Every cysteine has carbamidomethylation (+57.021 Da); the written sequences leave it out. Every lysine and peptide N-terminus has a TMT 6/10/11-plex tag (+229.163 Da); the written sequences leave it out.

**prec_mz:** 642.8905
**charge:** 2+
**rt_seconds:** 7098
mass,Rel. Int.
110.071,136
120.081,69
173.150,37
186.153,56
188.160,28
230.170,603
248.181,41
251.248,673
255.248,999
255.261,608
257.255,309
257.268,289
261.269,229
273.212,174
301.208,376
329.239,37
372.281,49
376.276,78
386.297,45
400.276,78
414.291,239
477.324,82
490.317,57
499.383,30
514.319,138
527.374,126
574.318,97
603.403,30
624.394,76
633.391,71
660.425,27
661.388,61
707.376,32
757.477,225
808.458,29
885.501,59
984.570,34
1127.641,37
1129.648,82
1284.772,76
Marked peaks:
120.081,F immonium
230.170,intact tag
273.212,a1
301.208,b1
372.281,a2
376.276,y1
400.276,b2
477.324,y2
514.319,b3
624.394,y3
633.391,a4
661.388,b4
808.458,b5
885.501,y5
984.570,y6
1284.772,precursor
Candidate: AVNFFTK (firm, 99%)
Monoisotopic mass: 1283.7644 Da
Error: +1.6 ppm
Share of listed intensity explained: 31%
Bonds covered: 6 of 6
Measured neutral mass: 1283.766 Da
Order taken from the database: none
Likely co-fragmented peptide: ALLPGIGGK [z=2] - b2 414.291, y3 490.317, b3 527.374, y4 603.403, y5 660.425, y6 757.477

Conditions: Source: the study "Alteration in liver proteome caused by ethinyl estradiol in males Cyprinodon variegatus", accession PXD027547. This sample is of Cyprinodon variegatus origin. Sample conditions: run type: fraction series; material: liver; sex: male; TMT mix: 5 ethinyl estradiol 100 ng/L pools and 5 solvent control (DMSO) pools; time: 7 days exposure. Proteolysis was carried out with trypsin. Recorded on LTQ Orbitrap Elite.